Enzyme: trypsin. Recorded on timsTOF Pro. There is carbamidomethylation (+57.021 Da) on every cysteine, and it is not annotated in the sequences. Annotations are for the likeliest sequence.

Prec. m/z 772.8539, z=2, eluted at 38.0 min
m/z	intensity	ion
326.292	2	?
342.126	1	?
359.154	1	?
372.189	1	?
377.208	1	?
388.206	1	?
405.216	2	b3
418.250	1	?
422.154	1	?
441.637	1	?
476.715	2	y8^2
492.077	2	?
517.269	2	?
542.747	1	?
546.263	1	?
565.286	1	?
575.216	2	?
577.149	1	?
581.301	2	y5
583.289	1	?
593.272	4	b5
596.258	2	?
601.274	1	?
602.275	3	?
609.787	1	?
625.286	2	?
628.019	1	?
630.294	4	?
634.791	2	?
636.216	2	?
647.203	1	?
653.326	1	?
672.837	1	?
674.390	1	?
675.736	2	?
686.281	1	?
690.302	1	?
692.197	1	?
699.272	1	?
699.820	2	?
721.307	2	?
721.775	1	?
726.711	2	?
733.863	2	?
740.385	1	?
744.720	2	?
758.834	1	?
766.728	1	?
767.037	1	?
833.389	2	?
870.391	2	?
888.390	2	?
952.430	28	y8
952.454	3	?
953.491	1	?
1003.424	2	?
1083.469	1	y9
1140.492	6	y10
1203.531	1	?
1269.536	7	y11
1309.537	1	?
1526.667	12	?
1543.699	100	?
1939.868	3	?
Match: KFEGMPNCTSAFR
Estimated confidence: 0.90
PTMs: only the fixed ones; Molecular formula: C66H101N19O20S2; Calculated monoisotopic mass: 1543.6912 Da; Measured neutral mass: 1543.693 Da; Order taken from the database: K1-F2, P6-C8, T9-R13